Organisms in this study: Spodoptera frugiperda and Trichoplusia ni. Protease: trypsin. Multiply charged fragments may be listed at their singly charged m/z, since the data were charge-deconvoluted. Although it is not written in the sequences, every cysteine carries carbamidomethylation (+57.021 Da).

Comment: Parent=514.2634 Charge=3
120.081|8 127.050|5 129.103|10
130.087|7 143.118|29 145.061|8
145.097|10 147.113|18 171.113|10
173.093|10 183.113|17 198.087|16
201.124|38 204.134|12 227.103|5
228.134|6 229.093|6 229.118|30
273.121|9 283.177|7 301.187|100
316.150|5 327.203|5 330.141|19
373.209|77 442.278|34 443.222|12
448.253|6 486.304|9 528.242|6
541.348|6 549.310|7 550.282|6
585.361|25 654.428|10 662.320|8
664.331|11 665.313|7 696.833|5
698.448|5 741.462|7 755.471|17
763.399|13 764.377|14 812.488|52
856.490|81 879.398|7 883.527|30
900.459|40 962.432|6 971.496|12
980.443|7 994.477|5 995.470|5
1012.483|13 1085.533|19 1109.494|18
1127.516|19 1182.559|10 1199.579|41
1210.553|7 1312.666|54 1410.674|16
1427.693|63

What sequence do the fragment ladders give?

The neutral mass of the precursor (m/z 514.2634, 3+) is 1539.768 Da.

y series, reading in from the C-terminus, initial value water plus a proton (19.018):
y1 147.113: +128.095 = K
y2 204.134: +57.021 = G
y3 301.187: +97.053 = P
y4 448.253: +147.066 = F
y6 664.331: +216.078 = a gap (could be D + T, or E + S, in either order)
y7 763.399: +99.068 = V
y8 900.459: +137.060 = H
y9 971.496: +71.037 = A
y10 1085.533: +114.037 = N
y11 1199.579: +114.046 = N
y12 1312.666: +113.087 = L/I
y13 1427.693: +115.027 = D
From: last y ion; to: whole peptide (MH+); difference: 113.08 = L/I

Reading, N- to C-terminus: LDLNNAHV[gap 216.078]FPGK (unresolved stretches are given as masses). Mass does not tell L from I, so L stands for either.

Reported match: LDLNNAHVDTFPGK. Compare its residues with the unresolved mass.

216.078 Da is DT, whose residues add up to 216.075.
Peptide mass: 1539.768 Da (calculated).

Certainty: 0.99
Marked peaks: 120.081: imm(F), 129.103: y1-H2O, 130.087: y1-NH3, 147.113: y1, 201.124: a2, 204.134: y2, 228.134: int LN, 229.093: int NN, 229.118: b2, 283.177: y3-H2O, 301.187: y3, 316.150: int VDT, 448.253: y4, 664.331: y6, 763.399: y7, 900.459: y8, 971.496: y9, 1085.533: y10, 1182.559: y11-NH3, 1199.579: y11, 1312.666: y12, 1410.674: y13-NH3, 1427.693: y13